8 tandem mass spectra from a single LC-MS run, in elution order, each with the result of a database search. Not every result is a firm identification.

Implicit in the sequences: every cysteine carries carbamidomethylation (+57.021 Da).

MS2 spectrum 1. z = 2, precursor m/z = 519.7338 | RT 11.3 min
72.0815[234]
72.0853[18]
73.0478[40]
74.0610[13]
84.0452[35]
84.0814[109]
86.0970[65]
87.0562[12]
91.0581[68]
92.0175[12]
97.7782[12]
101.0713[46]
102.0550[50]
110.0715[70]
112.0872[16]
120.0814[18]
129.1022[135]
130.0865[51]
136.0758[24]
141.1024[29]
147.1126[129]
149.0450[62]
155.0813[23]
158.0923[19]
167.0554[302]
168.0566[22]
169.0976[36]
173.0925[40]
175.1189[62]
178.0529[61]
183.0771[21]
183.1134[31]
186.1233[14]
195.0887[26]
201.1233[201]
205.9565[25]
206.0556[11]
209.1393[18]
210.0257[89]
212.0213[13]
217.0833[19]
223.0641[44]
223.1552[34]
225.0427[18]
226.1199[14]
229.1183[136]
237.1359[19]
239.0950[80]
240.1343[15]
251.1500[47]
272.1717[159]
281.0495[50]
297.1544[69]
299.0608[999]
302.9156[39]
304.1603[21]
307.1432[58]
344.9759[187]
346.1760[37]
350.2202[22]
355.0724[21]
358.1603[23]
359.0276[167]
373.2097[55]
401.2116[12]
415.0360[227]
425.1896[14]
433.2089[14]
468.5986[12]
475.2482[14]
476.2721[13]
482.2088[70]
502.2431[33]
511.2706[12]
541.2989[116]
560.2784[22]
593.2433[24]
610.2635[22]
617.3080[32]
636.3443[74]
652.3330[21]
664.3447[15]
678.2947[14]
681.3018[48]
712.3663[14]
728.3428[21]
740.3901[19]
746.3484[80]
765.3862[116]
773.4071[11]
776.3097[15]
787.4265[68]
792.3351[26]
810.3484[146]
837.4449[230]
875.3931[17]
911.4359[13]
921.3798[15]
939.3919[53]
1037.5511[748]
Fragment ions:
| m/z | ion |
|---|---|
| 72.0815 | immonium V |
| 84.0452 | immonium E-H2O |
| 84.0814 | immonium K-NH3 |
| 101.0713 | immonium Q |
| 102.0550 | immonium E |
| 129.1022 | y1-H2O |
| 130.0865 | y1-NH3 |
| 147.1126 | y1 |
| 201.1233 | a2 |
| 229.1183 | b2 |
| 358.1603 | b3 |
| 425.1896 | y3 |
| 482.2088 | y4 |
| 593.2433 | y5-NH3 |
| 610.2635 | y5 |
| 617.3080 | y6-CH4SO |
| 681.3018 | y6 |
| 746.3484 | y7-CH4SO |
| 792.3351 | y7-H2O |
| 810.3484 | y7 |
| 875.3931 | y8-CH4SO |
| 921.3798 | y8-H2O |
| 939.3919 | y8 |
Peptide matches:
1. VEEAQGMM(ox)K	toss-up
2. VEEAQGM(ox)MK	toss-up
The doubt is over which residue is modified.

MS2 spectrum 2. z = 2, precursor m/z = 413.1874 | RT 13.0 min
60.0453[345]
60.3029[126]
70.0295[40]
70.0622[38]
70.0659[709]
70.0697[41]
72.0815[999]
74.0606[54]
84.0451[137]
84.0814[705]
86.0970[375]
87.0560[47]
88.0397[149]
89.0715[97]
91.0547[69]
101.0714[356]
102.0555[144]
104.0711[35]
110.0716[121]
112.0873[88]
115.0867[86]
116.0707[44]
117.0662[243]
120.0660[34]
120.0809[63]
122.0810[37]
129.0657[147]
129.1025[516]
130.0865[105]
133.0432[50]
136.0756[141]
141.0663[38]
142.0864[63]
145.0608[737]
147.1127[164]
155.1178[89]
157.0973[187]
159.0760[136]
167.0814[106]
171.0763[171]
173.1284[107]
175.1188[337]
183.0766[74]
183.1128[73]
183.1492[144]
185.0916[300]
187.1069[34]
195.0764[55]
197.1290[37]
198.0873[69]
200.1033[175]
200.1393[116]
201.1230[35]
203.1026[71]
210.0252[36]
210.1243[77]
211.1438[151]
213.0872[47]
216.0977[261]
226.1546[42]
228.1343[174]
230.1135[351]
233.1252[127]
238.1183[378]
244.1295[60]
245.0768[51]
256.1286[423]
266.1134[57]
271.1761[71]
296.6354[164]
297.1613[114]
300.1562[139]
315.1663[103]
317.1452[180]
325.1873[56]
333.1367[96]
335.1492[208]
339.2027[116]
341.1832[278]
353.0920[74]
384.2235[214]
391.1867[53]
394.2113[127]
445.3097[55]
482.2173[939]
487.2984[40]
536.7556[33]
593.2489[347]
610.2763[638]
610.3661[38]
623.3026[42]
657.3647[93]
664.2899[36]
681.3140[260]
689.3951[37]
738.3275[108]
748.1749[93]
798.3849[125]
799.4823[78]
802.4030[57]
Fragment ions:
| m/z | ion |
|---|---|
| 60.0453 | a1 |
| 84.0451 | immonium Q-NH3 |
| 101.0714 | immonium Q |
| 112.0873 | immonium R-NH3 |
| 117.0662 | a2 |
| 120.0809 | immonium F |
| 133.0432 | immonium C(cam) |
| 145.0608 | b2 |
| 175.1188 | y1 |
| 198.0873 | b3-H2O |
| 216.0977 | b3 |
| 335.1492 | y2 |
| 482.2173 | y3 |
| 593.2489 | y4-NH3 |
| 610.2763 | y4 |
| 664.2899 | y5-NH3 |
| 681.3140 | y5 |
| 738.3275 | y6 |
Peptide matches:
1. SGAQFCR	near certain
Mods: only the fixed ones
Chemical formula: C33H52N12O11S
Calculated monoisotopic mass: 824.3599 Da
Intensity explained: 31%

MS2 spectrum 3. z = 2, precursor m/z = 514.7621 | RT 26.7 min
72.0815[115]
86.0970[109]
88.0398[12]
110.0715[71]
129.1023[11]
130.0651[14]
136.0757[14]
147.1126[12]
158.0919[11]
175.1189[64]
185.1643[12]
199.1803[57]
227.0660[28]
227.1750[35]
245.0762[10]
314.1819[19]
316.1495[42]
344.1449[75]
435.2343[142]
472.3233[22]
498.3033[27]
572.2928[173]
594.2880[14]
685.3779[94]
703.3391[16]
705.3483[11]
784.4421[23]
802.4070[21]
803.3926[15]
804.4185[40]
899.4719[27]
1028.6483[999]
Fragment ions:
| m/z | ion |
|---|---|
| 72.0815 | immonium V |
| 86.0970 | immonium L/I |
| 88.0398 | immonium D |
| 110.0715 | immonium H |
| 136.0757 | immonium Y |
| 158.0919 | y1-NH3 |
| 175.1189 | y1 |
| 435.2343 | y3 |
| 594.2880 | b5 |
| 899.4719 | y7 |
Peptide matches:
1. EVHLDPYR	very likely
Mods: none
Chemical formula: C46H69N13O14
Calculated monoisotopic mass: 1027.5087 Da
Intensity explained: 25%

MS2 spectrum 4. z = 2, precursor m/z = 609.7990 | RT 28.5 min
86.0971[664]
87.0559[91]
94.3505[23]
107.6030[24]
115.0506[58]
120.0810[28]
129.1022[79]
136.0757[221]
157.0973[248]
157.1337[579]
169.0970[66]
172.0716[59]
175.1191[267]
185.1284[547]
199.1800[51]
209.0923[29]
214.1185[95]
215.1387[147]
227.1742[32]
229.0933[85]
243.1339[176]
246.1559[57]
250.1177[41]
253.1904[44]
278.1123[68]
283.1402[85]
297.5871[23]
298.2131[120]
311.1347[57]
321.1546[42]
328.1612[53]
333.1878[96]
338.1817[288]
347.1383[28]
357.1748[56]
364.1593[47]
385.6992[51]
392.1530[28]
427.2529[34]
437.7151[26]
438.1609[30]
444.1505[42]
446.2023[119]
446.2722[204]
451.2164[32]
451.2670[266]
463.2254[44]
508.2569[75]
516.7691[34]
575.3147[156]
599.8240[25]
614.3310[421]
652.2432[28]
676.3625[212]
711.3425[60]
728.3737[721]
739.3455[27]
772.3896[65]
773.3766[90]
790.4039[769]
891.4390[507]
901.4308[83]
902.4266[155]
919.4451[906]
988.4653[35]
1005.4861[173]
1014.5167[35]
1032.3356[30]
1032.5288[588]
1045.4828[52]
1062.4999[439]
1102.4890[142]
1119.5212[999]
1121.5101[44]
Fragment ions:
| m/z | ion |
|---|---|
| 86.0971 | immonium L/I |
| 87.0559 | immonium N |
| 115.0506 | int. GG |
| 129.1022 | a2 |
| 136.0757 | immonium Y |
| 157.0973 | b2 |
| 172.0716 | int. GN |
| 175.1191 | y1 |
| 214.1185 | b3 |
| 229.0933 | int. GGN |
| 250.1177 | int. NY-CO |
| 278.1123 | int. NY |
| 311.1347 | b4-NH3 |
| 321.1546 | y2-NH3 |
| 328.1612 | b4 |
| 338.1817 | y2 |
| 451.2670 | y3 |
| 614.3310 | y4 |
| 711.3425 | y5-NH3 |
| 728.3737 | y5 |
| 891.4390 | y6 |
| 1005.4861 | y7 |
| 1045.4828 | y8-NH3 |
| 1062.4999 | y8 |
| 1102.4890 | y9-NH3 |
| 1119.5212 | y9 |
Peptide matches:
1. VGGNYNYLYR	near certain
Mods: none
Chemical formula: C56H79N15O16
Calculated monoisotopic mass: 1217.5829 Da
Intensity explained: 50%
Another precursor seems to contribute: ALLENTELSAR (2+), giving b2 185.1284, y2 246.1559, b3 298.2131, y3 333.1878, b4 427.2529, y4 446.2722, y5 575.3147, y6 676.3625, y7 790.4039, y8 919.4451, y9 1032.5288

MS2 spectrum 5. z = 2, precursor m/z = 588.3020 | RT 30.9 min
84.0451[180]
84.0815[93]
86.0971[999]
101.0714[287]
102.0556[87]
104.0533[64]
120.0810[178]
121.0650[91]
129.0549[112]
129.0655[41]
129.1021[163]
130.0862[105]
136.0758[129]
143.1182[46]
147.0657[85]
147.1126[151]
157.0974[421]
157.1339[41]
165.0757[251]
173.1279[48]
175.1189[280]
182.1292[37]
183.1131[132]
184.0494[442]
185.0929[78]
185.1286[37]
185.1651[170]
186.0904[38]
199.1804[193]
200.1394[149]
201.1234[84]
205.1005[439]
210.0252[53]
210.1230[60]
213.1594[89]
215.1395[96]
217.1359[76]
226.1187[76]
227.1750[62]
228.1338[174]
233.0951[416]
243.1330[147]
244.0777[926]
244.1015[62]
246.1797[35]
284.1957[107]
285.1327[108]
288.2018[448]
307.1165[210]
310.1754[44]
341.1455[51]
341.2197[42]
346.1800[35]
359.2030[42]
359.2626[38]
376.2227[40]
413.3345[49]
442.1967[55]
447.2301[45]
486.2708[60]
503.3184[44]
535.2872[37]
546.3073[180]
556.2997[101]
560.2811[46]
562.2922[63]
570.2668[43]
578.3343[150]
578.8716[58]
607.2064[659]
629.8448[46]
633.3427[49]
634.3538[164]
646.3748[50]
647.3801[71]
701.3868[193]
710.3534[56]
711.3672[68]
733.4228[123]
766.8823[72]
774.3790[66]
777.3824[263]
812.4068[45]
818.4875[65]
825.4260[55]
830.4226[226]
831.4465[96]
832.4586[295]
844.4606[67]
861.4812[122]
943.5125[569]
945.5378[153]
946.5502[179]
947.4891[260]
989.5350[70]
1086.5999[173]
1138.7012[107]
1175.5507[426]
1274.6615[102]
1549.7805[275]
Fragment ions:
| m/z | ion |
|---|---|
| 84.0451 | immonium E-H2O |
| 84.0815 | immonium K-NH3 |
| 86.0971 | immonium L/I |
| 101.0714 | immonium Q |
| 102.0556 | immonium E |
| 104.0533 | immonium M |
| 129.1021 | y1-H2O |
| 130.0862 | y1-NH3 |
| 147.1126 | y1 |
| 205.1005 | a2 |
| 233.0951 | b2 |
| 341.1455 | int. PDQ |
| 346.1800 | b3 |
| 376.2227 | y3 |
| 442.1967 | int. PDQT |
| 701.3868 | y6 |
| 812.4068 | y7-H2O |
| 830.4226 | y7 |
| 943.5125 | y8 |
Peptide matches:
1. TMLELPDQTK	near certain
Mods: none
Chemical formula: C50H86N12O18S
Calculated monoisotopic mass: 1174.5904 Da
Intensity explained: 28%

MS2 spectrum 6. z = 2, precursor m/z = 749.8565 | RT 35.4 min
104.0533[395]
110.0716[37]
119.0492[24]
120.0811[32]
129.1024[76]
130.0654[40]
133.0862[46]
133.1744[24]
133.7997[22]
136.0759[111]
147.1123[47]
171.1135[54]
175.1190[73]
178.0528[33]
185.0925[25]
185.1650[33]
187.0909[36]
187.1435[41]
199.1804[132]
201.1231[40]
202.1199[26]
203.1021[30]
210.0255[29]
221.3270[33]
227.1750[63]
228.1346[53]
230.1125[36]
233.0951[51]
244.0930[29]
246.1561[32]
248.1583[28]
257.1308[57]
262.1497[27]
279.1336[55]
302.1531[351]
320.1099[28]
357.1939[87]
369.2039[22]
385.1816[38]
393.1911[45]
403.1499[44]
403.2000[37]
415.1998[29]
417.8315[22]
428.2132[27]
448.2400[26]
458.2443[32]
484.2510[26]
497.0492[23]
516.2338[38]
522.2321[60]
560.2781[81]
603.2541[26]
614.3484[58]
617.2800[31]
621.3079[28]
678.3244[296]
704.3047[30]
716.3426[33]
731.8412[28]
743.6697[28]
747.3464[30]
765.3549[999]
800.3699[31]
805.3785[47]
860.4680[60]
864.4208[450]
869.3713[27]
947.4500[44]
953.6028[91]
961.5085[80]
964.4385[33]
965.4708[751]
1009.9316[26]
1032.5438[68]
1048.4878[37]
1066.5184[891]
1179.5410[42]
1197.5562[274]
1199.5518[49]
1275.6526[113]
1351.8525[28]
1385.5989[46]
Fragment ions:
| m/z | ion |
|---|---|
| 104.0533 | immonium M |
| 171.1135 | b2 |
| 175.1190 | y1 |
| 185.0925 | int. TT-H2O |
| 201.1231 | int. TV |
| 203.1021 | int. TT |
| 233.0951 | int. MT |
| 262.1497 | y2 |
| 302.1531 | b3 |
| 320.1099 | int. GMM |
| 393.1911 | y3 |
| 516.2338 | b5-H2O |
| 522.2321 | y4 |
| 617.2800 | b6-H2O |
| 621.3079 | y5 |
| 678.3244 | y6 |
| 716.3426 | b7-H2O |
| 747.3464 | y7-H2O |
| 765.3549 | y7 |
| 864.4208 | y8 |
| 947.4500 | y9-H2O |
| 965.4708 | y9 |
| 1066.5184 | y10 |
| 1179.5410 | y11-H2O |
| 1197.5562 | y11 |
Peptide matches:
1. LGMMTTVSGVEMSR	near certain
Mods: none
Chemical formula: C60H107N17O21S3
Calculated monoisotopic mass: 1497.6990 Da
Intensity explained: 66%

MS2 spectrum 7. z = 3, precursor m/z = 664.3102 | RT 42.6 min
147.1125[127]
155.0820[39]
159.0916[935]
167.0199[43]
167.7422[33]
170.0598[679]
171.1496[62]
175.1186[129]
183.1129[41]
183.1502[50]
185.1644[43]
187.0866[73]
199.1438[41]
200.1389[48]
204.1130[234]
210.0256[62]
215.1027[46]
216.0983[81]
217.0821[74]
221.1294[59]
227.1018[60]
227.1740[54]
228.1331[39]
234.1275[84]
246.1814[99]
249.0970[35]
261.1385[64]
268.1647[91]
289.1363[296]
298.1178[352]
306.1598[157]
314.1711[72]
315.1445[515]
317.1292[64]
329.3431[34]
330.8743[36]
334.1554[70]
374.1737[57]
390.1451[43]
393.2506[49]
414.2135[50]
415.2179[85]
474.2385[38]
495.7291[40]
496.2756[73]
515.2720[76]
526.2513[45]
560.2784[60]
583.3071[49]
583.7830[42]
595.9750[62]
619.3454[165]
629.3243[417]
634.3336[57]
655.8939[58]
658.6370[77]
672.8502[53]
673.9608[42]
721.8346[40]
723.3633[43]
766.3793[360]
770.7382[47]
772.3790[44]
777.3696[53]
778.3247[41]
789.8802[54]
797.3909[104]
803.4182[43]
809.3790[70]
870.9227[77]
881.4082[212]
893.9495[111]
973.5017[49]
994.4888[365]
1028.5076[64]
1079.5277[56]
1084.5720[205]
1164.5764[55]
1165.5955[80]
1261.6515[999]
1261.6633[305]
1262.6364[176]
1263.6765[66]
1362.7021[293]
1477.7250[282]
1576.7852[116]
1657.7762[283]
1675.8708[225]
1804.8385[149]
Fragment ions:
| m/z | ion |
|---|---|
| 147.1125 | y1 |
| 159.0916 | immonium W |
| 246.1814 | y2 |
| 306.1598 | a2 |
| 334.1554 | b2 |
| 393.2506 | y3 |
| 619.3454 | y5 |
| 658.6370 | p-NH3^3 |
| 721.8346 | y11^2 |
| 772.3790 | y12^2 |
| 1028.5076 | y8 |
| 1657.7762 | y13 |
| 1804.8385 | y14 |
Peptide matches:
1. WFNTNYHYM(ox)VPEFVK	very likely
Mods: oxidation on M9
Chemical formula: C96H127N21O24S
Calculated monoisotopic mass: 1989.9084 Da
Intensity explained: 19%

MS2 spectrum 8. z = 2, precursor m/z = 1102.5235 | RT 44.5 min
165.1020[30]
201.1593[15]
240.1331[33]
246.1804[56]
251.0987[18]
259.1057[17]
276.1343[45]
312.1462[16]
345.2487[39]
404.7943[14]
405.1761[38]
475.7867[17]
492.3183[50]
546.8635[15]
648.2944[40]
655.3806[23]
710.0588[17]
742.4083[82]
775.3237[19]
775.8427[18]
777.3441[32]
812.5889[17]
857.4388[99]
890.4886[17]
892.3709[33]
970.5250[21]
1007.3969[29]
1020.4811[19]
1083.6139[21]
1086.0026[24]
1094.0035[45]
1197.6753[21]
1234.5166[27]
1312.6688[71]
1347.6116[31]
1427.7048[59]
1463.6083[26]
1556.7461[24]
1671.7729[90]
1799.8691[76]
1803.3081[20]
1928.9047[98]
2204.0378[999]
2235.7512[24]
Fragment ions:
| m/z | ion |
|---|---|
| 246.1804 | y2 |
| 259.1057 | b2-NH3 |
| 276.1343 | b2 |
| 345.2487 | y3 |
| 405.1761 | b3 |
| 492.3183 | y4 |
| 648.2944 | b5 |
| 655.3806 | y5 |
| 742.4083 | y6 |
| 775.3237 | b13^2 |
| 777.3441 | b6 |
| 857.4388 | y7 |
| 892.3709 | b7 |
| 970.5250 | y8 |
| 1007.3969 | b8 |
| 1020.4811 | b17-H2O^2 |
| 1083.6139 | y9 |
| 1094.0035 | p-NH3^2 |
| 1234.5166 | b10 |
| 1312.6688 | y11 |
| 1347.6116 | b11 |
| 1427.7048 | y12 |
| 1556.7461 | y13 |
| 1671.7729 | y14 |
| 1799.8691 | y15 |
| 1928.9047 | y16 |
| 2204.0378 | p |
Peptide matches:
1. FQEKDEDDNLIDSYFVVK	near certain
Mods: none
Chemical formula: C99H146N22O35
Calculated monoisotopic mass: 2203.0321 Da
Intensity explained: 86%

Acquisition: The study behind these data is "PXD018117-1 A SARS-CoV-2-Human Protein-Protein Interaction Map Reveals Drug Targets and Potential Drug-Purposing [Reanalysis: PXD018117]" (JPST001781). Affinity-purification mass spectrometry was used to map physical interactions between 26 SARS-CoV-2 proteins, used as baits, and human host proteins in cultured human cells, to find druggable host factors. The enzyme used for digestion was trypsin. Data were collected on Q Exactive Plus.